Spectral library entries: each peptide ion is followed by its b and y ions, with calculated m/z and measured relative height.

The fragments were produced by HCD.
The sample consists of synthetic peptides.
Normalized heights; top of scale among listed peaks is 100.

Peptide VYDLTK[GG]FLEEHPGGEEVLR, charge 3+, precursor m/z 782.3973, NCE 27
```text
175.12(7) = y1
263.14(20) = b2
378.17(45) = b3
387.27(3) = y3
428.73(26) = y8²⁺
491.25(5) = b4
497.26(9) = y9²⁺
561.78(11) = y10²⁺
592.30(4) = b5
626.30(18) = y11²⁺
682.84(27) = y12²⁺
702.38(5) = y6
745.37(4) = b11²⁺
756.38(54) = y13²⁺
759.40(9) = y7
834.44(8) = b6
856.45(88) = y8
877.45(59) = y14²⁺
927.97(77) = y15²⁺
984.51(34) = y16²⁺
993.51(16) = y9
1042.03(100) = y17²⁺
1094.59(7) = b8
1122.55(10) = y10
1123.56(21) = y18²⁺
1251.60(10) = y11
1364.68(7) = y12
1511.75(5) = y13
```

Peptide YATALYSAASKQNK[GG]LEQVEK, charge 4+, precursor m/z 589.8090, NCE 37
```text
147.11(55) = y1
235.11(80) = b2
276.16(65) = y2
336.16(32) = b3
375.22(52) = y3
407.19(29) = b4
494.28(5) = y7²⁺
503.28(47) = y4
520.28(32) = b5
615.33(8) = y9²⁺
632.33(74) = y5
679.38(27) = y10²⁺
683.34(10) = b6
694.36(6) = b18³⁺
722.89(62) = y11²⁺
745.41(61) = y6
758.41(62) = y12²⁺
793.93(56) = y13²⁺
837.44(100) = y14²⁺
918.98(36) = y15²⁺
975.52(13) = y16²⁺
987.55(23) = y7
1101.59(33) = y8
1229.65(28) = y9
1444.78(8) = y11
```

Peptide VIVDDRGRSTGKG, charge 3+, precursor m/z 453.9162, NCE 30
```text
213.16(9) = b2
409.73(10) = y8²⁺
467.25(33) = y9²⁺
524.76(9) = y10²⁺
574.29(100) = y11²⁺
578.81(1) = b11²⁺
630.84(57) = y12²⁺
642.85(1) = b12²⁺
```

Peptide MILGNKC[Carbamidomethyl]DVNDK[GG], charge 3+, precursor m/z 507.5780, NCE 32
```text
245.13(100) = b2
261.16(80) = y1
358.22(5) = b3
376.18(67) = y2
466.72(3) = b8²⁺
490.23(37) = y3
496.73(11) = y7²⁺
529.28(2) = b5
553.75(39) = y8²⁺
573.28(35) = b10²⁺
589.29(9) = y4
630.79(10) = b11²⁺
638.80(53) = y10²⁺
695.34(9) = y11²⁺
704.32(15) = y5
864.35(11) = y6
932.43(14) = b8
992.45(10) = y7
1031.50(3) = b9
1106.49(9) = y8
1163.51(12) = y9
1260.57(2) = b11
```

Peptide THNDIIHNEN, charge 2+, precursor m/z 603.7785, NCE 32
```text
239.11(100) = b2
353.16(10) = b3
376.15(9) = y3
416.21(19) = b7²⁺
468.18(19) = b4
473.23(31) = b8²⁺
513.21(54) = y4
537.75(18) = b9²⁺
553.25(30) = y9²⁺
581.27(31) = b5
626.29(10) = y5
694.35(28) = b6
831.41(9) = b7
854.40(7) = y7
968.44(38) = y8
```

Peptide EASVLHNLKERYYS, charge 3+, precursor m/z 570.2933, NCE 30
```text
106.05(6) = y1
201.09(8) = b2
269.11(2) = y2
288.12(3) = b3
423.21(4) = y6²⁺
479.75(3) = y7²⁺
536.77(11) = y8²⁺
561.30(4) = b10²⁺
588.28(6) = y4
605.30(79) = y9²⁺
661.85(100) = y10²⁺
711.38(21) = y11²⁺
717.32(20) = y5
754.90(76) = y12²⁺
790.41(14) = y13²⁺
845.42(12) = y6
958.50(6) = y7
1072.54(13) = y8
1209.60(2) = y9
```

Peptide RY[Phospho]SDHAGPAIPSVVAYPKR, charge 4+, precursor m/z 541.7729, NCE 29
```text
175.12(9) = y1
200.64(2) = y3²⁺
282.17(5) = y4²⁺
317.69(6) = y5²⁺
367.22(15) = y6²⁺
370.13(36) = b5²⁺
400.27(38) = y3
405.65(15) = b6²⁺
415.85(1) = b11³⁺
416.76(4) = y7²⁺
433.26(5) = y12³⁺
434.16(23) = b7²⁺
482.69(5) = b8²⁺
508.80(27) = y9²⁺
518.21(63) = b9²⁺
563.33(39) = y4
565.34(5) = y10²⁺
574.75(100) = b10²⁺
602.20(9) = b4
623.27(5) = b11²⁺
634.37(81) = y5
649.39(6) = y12²⁺
666.79(31) = b12²⁺
677.90(9) = y13²⁺
716.32(19) = b13²⁺
733.44(46) = y6
739.26(7) = b5
765.86(10) = b14²⁺
801.38(7) = b15²⁺
810.29(5) = b6
832.50(8) = y7
867.31(7) = b7
919.54(10) = y8
1016.59(34) = y9
1035.40(1) = b9
1148.49(8) = b10
```

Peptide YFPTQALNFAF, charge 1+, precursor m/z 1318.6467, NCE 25
```text
311.14(6) = b2
637.30(12) = b5
682.36(6) = y6
708.34(37) = b6
810.41(11) = y7
821.42(43) = b7
935.46(27) = b8
1008.51(100) = y9
1082.53(52) = b9
1153.57(40) = b10
```

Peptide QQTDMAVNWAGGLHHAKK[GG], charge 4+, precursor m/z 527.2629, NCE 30
```text
257.12(5) = b2
261.16(25) = y1
299.18(3) = y4²⁺
358.17(4) = b3
367.71(10) = y5²⁺
389.25(13) = y2
452.76(14) = y7²⁺
460.29(13) = y3
473.20(11) = b4
481.27(84) = y8²⁺
516.79(100) = y9²⁺
597.35(19) = y4
604.24(21) = b5
609.83(64) = y10²⁺
666.85(68) = y11²⁺
675.28(45) = b6
716.38(10) = y12²⁺
734.41(15) = y5
774.35(9) = b7
888.39(8) = b8
961.53(13) = y8
1032.57(14) = y9
```